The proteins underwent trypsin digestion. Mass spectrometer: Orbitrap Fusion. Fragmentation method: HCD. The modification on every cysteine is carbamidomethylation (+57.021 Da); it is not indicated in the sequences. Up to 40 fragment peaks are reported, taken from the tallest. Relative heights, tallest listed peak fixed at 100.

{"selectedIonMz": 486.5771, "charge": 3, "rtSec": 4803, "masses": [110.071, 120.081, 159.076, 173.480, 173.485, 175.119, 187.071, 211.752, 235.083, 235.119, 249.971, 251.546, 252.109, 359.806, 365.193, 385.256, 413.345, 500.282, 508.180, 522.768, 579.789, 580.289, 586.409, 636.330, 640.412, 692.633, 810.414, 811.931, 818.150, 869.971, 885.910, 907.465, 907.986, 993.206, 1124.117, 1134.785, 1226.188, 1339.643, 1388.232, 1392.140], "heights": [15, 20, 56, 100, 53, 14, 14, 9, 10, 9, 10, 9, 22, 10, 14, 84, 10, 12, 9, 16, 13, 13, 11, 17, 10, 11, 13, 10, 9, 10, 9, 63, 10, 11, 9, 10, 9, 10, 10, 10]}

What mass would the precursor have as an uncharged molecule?
Neutral mass: 1456.709 Da; formula: (m/z − 1.00728) × 3.

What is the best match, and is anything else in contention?
DALNHPYFDPIR
Assignment confidence: firm, 99%

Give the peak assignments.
{"385.256": "y(3)+", "907.465": "y(7)+", "159.076": "a(2)+", "252.109": "internal NH", "120.081": "F immonium", "636.330": "y(10)++", "522.768": "y(8)++", "110.071": "H immonium", "187.071": "b(2)+", "365.193": "internal LNH", "175.119": "y(1)+", "580.289": "y(9)++ 13C", "810.414": "y(6)+", "579.789": "y(9)++", "500.282": "y(4)+", "235.119": "internal HP"}

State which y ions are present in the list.
y1, y3, y4, y6, y7, y8, y9 and y10.

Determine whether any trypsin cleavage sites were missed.
There are none.

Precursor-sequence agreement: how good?
Calculated m/z 486.5772 implies an error of -0.3 ppm.

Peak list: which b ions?
b2.